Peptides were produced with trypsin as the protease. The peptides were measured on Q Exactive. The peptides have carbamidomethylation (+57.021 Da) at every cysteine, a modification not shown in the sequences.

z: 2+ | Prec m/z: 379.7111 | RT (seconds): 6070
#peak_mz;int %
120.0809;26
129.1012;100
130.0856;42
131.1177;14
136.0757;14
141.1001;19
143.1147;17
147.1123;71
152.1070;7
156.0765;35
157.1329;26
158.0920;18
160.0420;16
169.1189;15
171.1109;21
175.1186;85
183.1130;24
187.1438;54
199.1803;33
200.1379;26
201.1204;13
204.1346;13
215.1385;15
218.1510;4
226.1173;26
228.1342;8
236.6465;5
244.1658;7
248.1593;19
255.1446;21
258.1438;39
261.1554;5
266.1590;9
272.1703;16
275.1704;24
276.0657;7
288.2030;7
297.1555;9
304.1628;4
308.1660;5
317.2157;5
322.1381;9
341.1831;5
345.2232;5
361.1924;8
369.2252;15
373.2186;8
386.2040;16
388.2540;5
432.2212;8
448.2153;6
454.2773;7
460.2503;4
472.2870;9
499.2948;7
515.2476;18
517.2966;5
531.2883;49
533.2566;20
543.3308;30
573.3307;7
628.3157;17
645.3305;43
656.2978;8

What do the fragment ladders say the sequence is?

Converting the precursor at m/z 379.7111 (2+) to neutral mass gives 757.408 Da.

y-ion ladder, read starting at the C-terminus, from H2O plus a proton (19.018):
y1 175.1186: +156.1008 = R
y2 272.1703: +97.0517 = P
y3 373.2186: +101.0483 = T
y4 460.2503: +87.0317 = S
y5 531.2883: +71.0380 = A
Remainder from the last y ion to MH+: 227.13 = a mass that would fit A + R, or L/I + N, or Q + V

Beginning at a proton (1.007), read the b ions from the N-terminus:
b2 228.1342: +227.1269 = a mass that would fit A + R, or L/I + N, or Q + V
b4 386.2040: +158.0698 = a mass that would fit A + S, or G + T
Going from the last b ion to the whole peptide (MH+ minus water): 354.20 = unidentified residues

Together the steps give (227.1269 Da)ASTPR, with each open stretch written as its mass.

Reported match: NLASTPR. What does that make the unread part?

- NL: calculated 227.127, observed 227.1269
Whole peptide: calculated 757.408 Da, measured 757.408.

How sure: 95%
Assigned peaks: 158.0920 y1-NH3, 175.1186 y1, 200.1379 a2, 228.1342 b2, 255.1446 y2-NH3, 272.1703 y2, 373.2186 y3, 386.2040 b4, 460.2503 y4, 531.2883 y5